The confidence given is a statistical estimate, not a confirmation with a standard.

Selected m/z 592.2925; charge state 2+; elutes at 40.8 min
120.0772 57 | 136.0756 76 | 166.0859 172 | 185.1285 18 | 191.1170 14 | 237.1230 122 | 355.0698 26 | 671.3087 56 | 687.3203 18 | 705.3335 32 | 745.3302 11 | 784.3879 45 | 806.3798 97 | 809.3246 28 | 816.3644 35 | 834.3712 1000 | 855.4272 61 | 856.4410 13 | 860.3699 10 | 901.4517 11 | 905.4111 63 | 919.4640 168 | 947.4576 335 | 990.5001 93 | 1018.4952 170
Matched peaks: 166.0859 [y1], 237.1230 [y2], 705.3335 [b7], 834.3712 [b8], 947.4576 [b9], 1018.4952 [b10], 687.3203 [b7-H2O], 816.3644 [b8-H2O], 806.3798 [a8], 919.4640 [a9], 990.5001 [a10], 185.1285 [internal IA], 136.0756 [imm Y]
Shortlist:
  YPRGGSSEIAF (strong)
Modifications: none
Precursor mass error: +3.0 ppm
Cleavages seen: 4 of 10

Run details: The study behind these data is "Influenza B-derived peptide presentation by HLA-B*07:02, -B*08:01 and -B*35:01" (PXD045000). Sample organism: Homo sapiens. The spectra come from peptides that were not subjected to protease digestion. MS used: Q Exactive.